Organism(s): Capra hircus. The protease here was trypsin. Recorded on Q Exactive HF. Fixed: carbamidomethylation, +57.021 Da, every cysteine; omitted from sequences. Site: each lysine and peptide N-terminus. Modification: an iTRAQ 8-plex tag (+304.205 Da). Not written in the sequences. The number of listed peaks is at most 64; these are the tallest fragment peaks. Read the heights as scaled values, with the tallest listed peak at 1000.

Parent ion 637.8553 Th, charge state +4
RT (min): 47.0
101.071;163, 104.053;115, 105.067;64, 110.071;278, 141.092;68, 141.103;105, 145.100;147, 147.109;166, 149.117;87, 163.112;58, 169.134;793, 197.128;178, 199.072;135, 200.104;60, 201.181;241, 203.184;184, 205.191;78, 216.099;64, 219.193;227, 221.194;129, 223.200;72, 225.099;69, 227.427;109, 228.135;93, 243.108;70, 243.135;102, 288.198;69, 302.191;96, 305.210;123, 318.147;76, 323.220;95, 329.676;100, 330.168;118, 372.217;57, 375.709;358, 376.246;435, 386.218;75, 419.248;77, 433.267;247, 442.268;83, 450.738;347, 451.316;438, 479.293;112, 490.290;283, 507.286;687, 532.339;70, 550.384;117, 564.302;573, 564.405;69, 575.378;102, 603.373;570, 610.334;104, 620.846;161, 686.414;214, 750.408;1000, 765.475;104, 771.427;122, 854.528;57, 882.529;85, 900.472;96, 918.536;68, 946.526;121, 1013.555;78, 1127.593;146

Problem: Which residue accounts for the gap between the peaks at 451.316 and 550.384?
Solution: The residue matching the gap of 99.068 is valine (V), residue mass 99.068.

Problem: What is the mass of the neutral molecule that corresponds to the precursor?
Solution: 2547.392 Da, found by subtracting 1.00728 from the m/z and multiplying the difference by 4.

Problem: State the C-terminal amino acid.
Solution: That is lysine (K).

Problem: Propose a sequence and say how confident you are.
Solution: HSELELNIAQNMVSQVK - 0.99

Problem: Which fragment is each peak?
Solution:
mz,ion
101.071,imm. Q
104.053,imm. M
110.071,imm. H
305.210,whole tag
318.147,MVS internal
329.676,b3^2
386.218,b4^2
442.268,b1
450.738,b5^2
451.316,y1
507.286,b6^2
550.384,y2
564.302,b7^2
610.334,y8-H2O^2
620.846,b8^2
765.475,y4
771.427,b4
900.472,b5
1013.555,b6
1127.593,b7

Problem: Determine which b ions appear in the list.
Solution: b1, b3, b4, b5, b6, b7 and b8.

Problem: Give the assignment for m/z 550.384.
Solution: m/z 550.384: y2, the last 2 residues (VK), charge 1+.

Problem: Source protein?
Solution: Nesprin-1 (SYNE1, A0A452EW00), residues 4151 to 4167.